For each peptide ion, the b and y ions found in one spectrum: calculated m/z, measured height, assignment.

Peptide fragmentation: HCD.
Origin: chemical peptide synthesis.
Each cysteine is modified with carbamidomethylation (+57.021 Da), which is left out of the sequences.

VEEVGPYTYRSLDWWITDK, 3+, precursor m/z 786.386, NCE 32
147.113	16	y1
229.118	100	b2
262.140	18	y2
358.161	55	b3
363.187	53	y3
457.229	5	b4
476.271	24	y4
662.351	13	y5
741.872	4	y11 2+
792.396	9	y12 2+
848.430	23	y6
873.928	5	y13 2+
922.454	30	y14 2+
950.965	82	y15 2+
963.457	5	y7
1000.499	32	y16 2+
1065.021	48	y17 2+
1129.542	17	y18 2+
1163.573	2	y9
1281.611	7	b11

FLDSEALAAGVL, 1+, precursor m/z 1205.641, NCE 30
231.170	8	y2
261.160	18	b2
376.187	45	b3
463.219	11	b4
592.261	25	b5
663.298	100	b6
776.383	33	b7
847.420	40	b8
918.457	9	b9
975.478	22	b10

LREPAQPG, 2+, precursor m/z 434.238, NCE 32
173.092	100	y2
248.648	5	b4 2+
270.192	3	b2
284.166	2	b5 2+
348.195	1	b6 2+
399.235	12	b3
496.288	4	b4
567.325	35	b5
695.383	67	b6

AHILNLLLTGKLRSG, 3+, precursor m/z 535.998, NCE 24
209.103	54	b2
322.187	15	b3
359.714	8	y7 2+
416.256	8	y8 2+
586.362	8	y11 2+
617.373	15	y6
642.904	38	y12 2+
662.398	15	b6
699.446	100	y13 2+
718.421	15	y7
775.482	8	b7
831.505	15	y8

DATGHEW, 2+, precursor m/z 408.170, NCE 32
187.071	100	b2
205.097	50	y1
306.125	30	b6 2+
334.140	15	y2
471.199	60	y3
482.199	8	b5
528.220	59	y4
629.268	91	y5

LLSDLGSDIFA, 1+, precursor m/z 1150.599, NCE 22
429.234	6	b4
542.318	9	b5
599.340	9	b6
609.288	7	y6
686.372	9	b7
722.372	8	y7
801.399	60	b8
837.399	4	y8
914.483	100	b9
924.431	9	y9
1061.551	49	b10

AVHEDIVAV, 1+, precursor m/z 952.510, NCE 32
308.172	41	b3
437.214	22	b4
552.241	100	b5
665.325	78	b6
764.394	33	b7
782.404	7	y7
835.431	13	b8

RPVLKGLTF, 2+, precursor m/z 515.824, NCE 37
166.086	64	y1
254.161	7	b2
267.134	100	y2
297.708	2	b5 2+
326.219	18	b6 2+
353.230	22	b3
380.218	2	y3
382.761	28	b7 2+
433.285	14	b8 2+
437.773	2	y8 2+
466.314	57	b4
565.334	7	y5
594.409	68	b5
651.430	72	b6
764.514	58	b7
865.562	3	b8
874.540	5	y8

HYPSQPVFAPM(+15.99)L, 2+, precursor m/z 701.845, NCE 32
132.102	1	y1
279.137	14	y2
301.130	19	b2
355.666	3	b6 2+
376.190	100	y3
405.201	5	b7 2+
447.227	12	y4
478.735	4	b8 2+
485.214	1	b4
514.253	4	b9 2+
594.296	1	y5
613.273	19	b5
710.326	2	b6
790.417	2	y7
809.394	13	b7
956.462	11	b8
1027.500	38	b9

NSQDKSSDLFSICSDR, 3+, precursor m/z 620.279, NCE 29
175.119	17	y1
202.082	5	b2
269.108	6	y4 2+
290.146	3	y2
325.650	10	y5 2+
369.166	2	y6 2+
377.178	17	y3
431.680	10	b8 2+
442.700	6	y7 2+
445.168	3	b4
488.223	7	b9 2+
537.209	88	y4
573.263	2	b5
650.293	42	y5
660.295	2	b6
737.325	100	y6
747.327	3	b7
862.354	34	b8
872.894	3	y15 2+
884.393	31	y7
975.438	31	b9
997.477	4	y8
1122.506	3	b10
1209.538	3	b11

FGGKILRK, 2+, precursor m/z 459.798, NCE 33
147.113	56	y1
205.097	28	b2
262.119	6	b3
265.195	3	y4 2+
303.214	15	y2
329.242	13	y5 2+
357.753	33	y6 2+
386.264	100	y7 2+
390.214	7	b4
416.298	45	y3
503.298	8	b5
529.382	97	y4
657.477	14	y5
714.498	39	y6
771.520	73	y7

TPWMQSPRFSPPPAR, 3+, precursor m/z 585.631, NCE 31
175.119	10	y1
199.108	10	b2
269.161	3	y5 2+
385.187	6	b3
440.262	2	y4
512.788	8	y9 2+
516.228	1	b4
537.314	5	y5
556.304	20	y10 2+
566.274	1	b9 2+
609.790	1	b10 2+
620.333	42	y11 2+
624.346	2	y6
685.854	88	y12 2+
771.415	6	y7
778.893	100	y13 2+
827.420	14	y14 2+